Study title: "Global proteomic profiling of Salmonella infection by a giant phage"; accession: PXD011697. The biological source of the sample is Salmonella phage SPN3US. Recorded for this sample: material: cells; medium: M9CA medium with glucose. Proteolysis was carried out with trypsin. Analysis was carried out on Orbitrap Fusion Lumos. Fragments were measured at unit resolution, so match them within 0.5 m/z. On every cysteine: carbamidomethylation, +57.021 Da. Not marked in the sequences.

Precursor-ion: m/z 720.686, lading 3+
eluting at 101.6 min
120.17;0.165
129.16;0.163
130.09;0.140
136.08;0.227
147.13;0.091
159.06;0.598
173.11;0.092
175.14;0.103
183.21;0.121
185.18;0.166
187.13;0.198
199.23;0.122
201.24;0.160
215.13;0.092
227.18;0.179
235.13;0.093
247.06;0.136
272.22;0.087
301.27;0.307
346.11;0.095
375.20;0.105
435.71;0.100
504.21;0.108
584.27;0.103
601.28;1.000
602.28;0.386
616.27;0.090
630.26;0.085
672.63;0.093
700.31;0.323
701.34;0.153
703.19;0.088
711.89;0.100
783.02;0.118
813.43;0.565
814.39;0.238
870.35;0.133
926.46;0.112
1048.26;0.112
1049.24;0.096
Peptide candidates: {"MDVWNDSAEWILVPEISR": "99%"}
Monoisotopic mass: 2159.0357 Da | Share of listed intensity explained: 60% | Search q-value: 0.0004 | Measured neutral mass: 2159.036 Da | Stretches of unproven order: M1-D2, W4-E9, I16-S17
Peak identities: 159.06 imm W, 175.14 y(1), 247.06 b(2), 301.27 y(5)(2+), 346.11 b(3), 375.20 y(3), 504.21 y(4), 584.27 y(5)-17, 601.28 y(5), 602.28 y(5) M+1, 700.31 y(6), 701.34 y(6) M+1, 813.43 y(7), 814.39 y(7) M+1, 926.46 y(8), 1048.26 b(9)